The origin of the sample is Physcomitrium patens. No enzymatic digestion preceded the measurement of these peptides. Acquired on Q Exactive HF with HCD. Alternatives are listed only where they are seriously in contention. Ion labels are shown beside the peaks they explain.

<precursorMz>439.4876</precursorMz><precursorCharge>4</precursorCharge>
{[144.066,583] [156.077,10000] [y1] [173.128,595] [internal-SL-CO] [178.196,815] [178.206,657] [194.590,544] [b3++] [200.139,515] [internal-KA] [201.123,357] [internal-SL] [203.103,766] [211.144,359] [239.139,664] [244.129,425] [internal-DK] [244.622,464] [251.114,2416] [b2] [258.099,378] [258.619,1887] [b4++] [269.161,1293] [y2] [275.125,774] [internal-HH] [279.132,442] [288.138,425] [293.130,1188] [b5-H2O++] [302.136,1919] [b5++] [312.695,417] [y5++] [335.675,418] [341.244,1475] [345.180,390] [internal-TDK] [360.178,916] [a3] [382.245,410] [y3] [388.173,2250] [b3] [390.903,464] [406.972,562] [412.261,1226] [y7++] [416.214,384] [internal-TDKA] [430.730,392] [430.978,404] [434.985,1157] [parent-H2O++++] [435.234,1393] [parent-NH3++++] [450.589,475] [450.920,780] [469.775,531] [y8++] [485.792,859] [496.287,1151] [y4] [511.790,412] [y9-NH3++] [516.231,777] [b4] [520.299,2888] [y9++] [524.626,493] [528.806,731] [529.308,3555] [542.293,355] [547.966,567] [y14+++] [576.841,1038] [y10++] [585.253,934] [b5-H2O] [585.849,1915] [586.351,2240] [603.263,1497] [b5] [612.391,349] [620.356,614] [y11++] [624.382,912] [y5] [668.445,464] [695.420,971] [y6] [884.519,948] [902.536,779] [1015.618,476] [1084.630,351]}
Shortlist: {"(+42.01)-AHHQSLTDKAKNLLH": "99%"}
PTMs: acetylation on the N-terminus
Elemental formula: C76H123N25O23
Calculated monoisotopic mass: 1753.9224 Da
Precursor error: -0.6 ppm
Matched intensity: 64%
Cleavages seen: 14 of 14
Observed mass: 1753.921 Da
Stretches of unproven order: none